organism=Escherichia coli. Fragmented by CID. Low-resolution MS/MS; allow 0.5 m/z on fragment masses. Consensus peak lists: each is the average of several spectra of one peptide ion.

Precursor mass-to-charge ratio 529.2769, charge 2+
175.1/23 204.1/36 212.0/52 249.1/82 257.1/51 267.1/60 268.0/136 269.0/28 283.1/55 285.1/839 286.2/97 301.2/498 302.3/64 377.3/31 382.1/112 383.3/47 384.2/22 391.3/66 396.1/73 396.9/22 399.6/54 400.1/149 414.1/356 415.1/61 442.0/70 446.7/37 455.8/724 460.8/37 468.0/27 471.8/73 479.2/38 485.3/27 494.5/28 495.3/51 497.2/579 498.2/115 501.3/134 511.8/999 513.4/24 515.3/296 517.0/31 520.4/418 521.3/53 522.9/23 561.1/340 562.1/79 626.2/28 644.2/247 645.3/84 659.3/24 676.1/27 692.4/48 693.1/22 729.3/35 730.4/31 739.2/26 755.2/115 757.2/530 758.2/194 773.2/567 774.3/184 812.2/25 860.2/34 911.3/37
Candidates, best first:
* FHEFPVPGK (prob. 99%)
Mods: none | Formula: C52H72N12O12 | Backbone bonds with an ion: 8 of 8 | Species: Escherichia coli | Stretches of unproven order: none
Peak assignments: b2 285.1; y8²⁺ 455.8; y5 497.2; y7 773.2; b6 757.2; y3 301.2; precursor-H2O²⁺ 520.4; b3 414.1; b4 561.1; y6 644.2; b6 13C 758.2; y7 13C 774.3; y4 400.1; b2-NH3 268.0; y5 13C 498.2; y7-H2O 755.2; y4-H2O 382.1; y6 13C 645.3; y5²⁺ 249.1; b4 13C 562.1; b3-H2O 396.1; b3 13C 415.1; b2-H2O 267.1; y3-H2O 283.1; a2 257.1; y5-H2O 479.2; b8 911.3; y2 204.1; y6-H2O 626.2; b6-H2O 739.2